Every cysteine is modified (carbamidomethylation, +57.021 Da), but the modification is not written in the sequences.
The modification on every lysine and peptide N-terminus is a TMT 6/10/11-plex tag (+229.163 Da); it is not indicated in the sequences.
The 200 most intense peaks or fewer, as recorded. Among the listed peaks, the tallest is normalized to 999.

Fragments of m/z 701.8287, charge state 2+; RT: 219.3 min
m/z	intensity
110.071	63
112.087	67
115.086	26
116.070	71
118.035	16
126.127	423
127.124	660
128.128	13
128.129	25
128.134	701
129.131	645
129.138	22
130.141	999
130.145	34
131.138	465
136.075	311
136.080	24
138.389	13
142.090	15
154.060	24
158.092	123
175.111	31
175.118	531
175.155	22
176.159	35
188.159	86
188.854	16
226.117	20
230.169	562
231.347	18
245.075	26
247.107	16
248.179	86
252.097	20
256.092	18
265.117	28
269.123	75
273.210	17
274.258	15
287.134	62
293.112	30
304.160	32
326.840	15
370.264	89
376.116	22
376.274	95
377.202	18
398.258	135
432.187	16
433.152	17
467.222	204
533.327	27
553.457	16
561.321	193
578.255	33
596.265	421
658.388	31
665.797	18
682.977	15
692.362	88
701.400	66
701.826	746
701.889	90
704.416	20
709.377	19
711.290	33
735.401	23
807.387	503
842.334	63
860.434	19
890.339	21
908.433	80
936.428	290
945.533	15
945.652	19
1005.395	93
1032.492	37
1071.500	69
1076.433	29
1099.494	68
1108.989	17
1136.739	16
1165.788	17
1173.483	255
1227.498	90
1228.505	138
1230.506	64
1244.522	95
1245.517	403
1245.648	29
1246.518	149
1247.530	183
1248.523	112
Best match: PAYMDEYER (0.99)
Chemical formula: C59[13C]4H92N13[15N]O20S; Calculated monoisotopic mass: 1401.6438 Da; Precursor error: -0.6 ppm; Intensity explained: 76%; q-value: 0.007; Protein match: Uncharacterized protein (CHLRE_17g721250v5, A0A2K3CQB1); Residues the ladder does not order: none
Ion assignments: 130.141 is reporter; 701.826 is precursor++; 128.134 is reporter; 127.124 is reporter; 129.131 is reporter; 230.169 is cleaved tag; 175.118 is y1; 807.387 is b5; 131.138 is reporter; 126.127 is reporter; 596.265 is y4; 136.075 is imm(Y); 936.428 is b6; 467.222 is y3; 561.321 is b3; 398.258 is b2; 158.092 is y1-NH3; 1005.395 is y7; 370.264 is a2; 692.362 is b4; 908.433 is a6; 1071.500 is a7; 1099.494 is b7; 112.087 is imm(R-NH3); 842.334 is y6; 287.134 is y2-NH3; 130.145 is reporter; 578.255 is y4-H2O; 711.290 is y5; 304.160 is y2; 293.112 is EY internal; 1076.433 is y8; 265.117 is EY-CO internal; 533.327 is a3; 245.075 is DE internal; 128.129 is reporter; 129.138 is reporter; 376.116 is MDE internal; 128.128 is reporter

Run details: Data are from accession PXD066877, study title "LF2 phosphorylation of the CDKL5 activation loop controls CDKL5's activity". Sampled organism(s): Chlamydomonas reinhardtii. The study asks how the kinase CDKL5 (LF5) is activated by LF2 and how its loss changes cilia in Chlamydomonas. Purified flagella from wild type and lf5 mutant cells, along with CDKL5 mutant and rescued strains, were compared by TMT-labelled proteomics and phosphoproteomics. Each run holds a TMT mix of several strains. enzyme=trypsin. Spectra were acquired by HCD fragmentation.